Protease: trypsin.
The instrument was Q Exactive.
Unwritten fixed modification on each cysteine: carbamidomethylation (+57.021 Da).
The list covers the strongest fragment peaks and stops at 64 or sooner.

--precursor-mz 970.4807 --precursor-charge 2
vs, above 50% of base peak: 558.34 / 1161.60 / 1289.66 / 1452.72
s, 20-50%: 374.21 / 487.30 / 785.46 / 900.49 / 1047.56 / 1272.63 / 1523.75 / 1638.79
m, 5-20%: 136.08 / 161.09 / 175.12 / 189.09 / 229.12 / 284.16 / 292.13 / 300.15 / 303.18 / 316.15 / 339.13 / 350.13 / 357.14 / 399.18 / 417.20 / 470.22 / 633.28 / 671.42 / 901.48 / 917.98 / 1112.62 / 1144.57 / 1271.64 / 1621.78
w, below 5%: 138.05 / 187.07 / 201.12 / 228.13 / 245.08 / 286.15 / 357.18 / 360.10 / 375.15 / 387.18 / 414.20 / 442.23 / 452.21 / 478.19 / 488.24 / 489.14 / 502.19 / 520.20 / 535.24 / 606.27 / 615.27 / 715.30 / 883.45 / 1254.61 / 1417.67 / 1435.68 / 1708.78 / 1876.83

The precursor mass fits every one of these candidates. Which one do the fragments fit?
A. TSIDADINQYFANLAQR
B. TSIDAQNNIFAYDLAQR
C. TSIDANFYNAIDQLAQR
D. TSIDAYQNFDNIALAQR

Answer D: TSIDAYQNFDNIALAQR.

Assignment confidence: 0.99
Labelled peaks: 1161.60 y10; 1289.66 y11; 1452.72 y12; 558.34 y5; 785.46 y7; 1047.56 y9; 374.21 y3; 1272.63 y11-NH3; 900.49 y8; 487.30 y4; 1523.75 y13; 1638.79 y14; 136.08 Y immonium; 175.12 y1; 303.18 y2; 417.20 b4; 671.42 y6; 470.22 b5-H2O; 292.13 YQ internal; 189.09 b2; 1144.57 y10-NH3; 316.15 SID internal; 1271.64 y11-H2O; 284.16 b3-H2O; 229.12 ID internal; 300.15 IDA internal; 161.09 a2; 350.13 DAY internal; 633.28 b6-H2O; 399.18 b4-H2O; 1435.68 y12-NH3; 488.24 b5; 187.07 DA internal; 201.12 SI internal; 442.23 y8-NH3 2+; 883.45 y8-NH3; 286.15 y2-NH3; 478.19 DAYQ internal; 228.13 NI internal